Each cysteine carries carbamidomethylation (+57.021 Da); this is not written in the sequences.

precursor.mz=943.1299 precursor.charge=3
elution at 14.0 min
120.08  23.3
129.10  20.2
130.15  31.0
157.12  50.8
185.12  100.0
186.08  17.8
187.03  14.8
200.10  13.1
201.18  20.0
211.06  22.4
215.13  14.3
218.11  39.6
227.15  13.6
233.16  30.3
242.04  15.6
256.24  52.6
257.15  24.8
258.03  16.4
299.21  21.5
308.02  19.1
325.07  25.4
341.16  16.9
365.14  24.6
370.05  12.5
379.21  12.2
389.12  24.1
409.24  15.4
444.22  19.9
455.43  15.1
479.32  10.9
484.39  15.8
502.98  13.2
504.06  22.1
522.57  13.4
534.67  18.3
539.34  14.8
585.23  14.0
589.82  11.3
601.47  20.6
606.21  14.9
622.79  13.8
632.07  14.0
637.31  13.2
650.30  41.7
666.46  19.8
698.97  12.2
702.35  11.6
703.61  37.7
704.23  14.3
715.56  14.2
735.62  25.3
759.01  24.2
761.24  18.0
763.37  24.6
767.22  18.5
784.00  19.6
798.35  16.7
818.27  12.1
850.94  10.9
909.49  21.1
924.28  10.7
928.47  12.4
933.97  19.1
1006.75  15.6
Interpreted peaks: y8 at 909.49, y8 2+ at 455.43, y9 at 1006.75, y9 2+ at 504.06, b5 at 632.07, b6 at 761.24, b7 at 818.27, y1-H2O at 129.10, y1-NH3 at 130.15, y2-NH3 at 227.15
Rank 1: GRCEEEGECPYQVNLPPLTIQLPK
Match probability: 0.90
Molecular formula: C122H195N33O40S2; Theoretical neutral mass: 2826.3681 Da; Matched intensity: 14%; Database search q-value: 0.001; Measured neutral mass: 2826.368 Da

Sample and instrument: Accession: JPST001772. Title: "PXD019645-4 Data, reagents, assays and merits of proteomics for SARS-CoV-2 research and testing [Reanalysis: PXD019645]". Proteolysis: trypsin. Acquired on Orbitrap Fusion Lumos. Expect fragment mass errors of up to 0.5 m/z.